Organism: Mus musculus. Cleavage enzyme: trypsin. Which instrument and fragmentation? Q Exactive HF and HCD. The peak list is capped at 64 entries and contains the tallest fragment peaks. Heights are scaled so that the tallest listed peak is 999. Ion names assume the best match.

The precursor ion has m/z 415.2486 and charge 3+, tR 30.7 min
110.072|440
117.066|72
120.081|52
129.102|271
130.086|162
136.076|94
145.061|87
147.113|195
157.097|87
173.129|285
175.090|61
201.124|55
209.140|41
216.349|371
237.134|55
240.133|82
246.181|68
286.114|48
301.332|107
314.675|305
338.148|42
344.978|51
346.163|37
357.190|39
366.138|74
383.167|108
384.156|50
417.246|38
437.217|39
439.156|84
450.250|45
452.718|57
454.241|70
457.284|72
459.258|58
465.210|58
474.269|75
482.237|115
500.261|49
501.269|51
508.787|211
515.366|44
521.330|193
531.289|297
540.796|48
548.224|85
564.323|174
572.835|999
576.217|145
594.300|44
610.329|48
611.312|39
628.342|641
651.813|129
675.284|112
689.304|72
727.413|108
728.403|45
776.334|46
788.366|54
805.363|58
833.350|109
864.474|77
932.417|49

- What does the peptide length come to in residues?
  Number of residues: 11.

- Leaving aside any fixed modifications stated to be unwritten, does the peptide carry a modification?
  No, none.

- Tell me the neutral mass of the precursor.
  First m/z − 1.00728, then × 3: 1242.724 Da.

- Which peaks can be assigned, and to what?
  m/z 147.113: y1 +K
m/z 246.181: y2 +V
m/z 515.366: y4 +IR
m/z 521.330: y9²⁺
m/z 572.835: y10²⁺ +C
m/z 129.102: y1-H2O
m/z 130.086: y1-NH3
m/z 564.323: y10-NH3²⁺
m/z 175.090: a2

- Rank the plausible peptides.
  VCARGEIIRVK 99%

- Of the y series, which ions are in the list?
  y1, y2, y4, y9 and y10.

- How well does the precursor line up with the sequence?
  Taking 415.2483 as the calculated m/z, the error equals +0.7 ppm.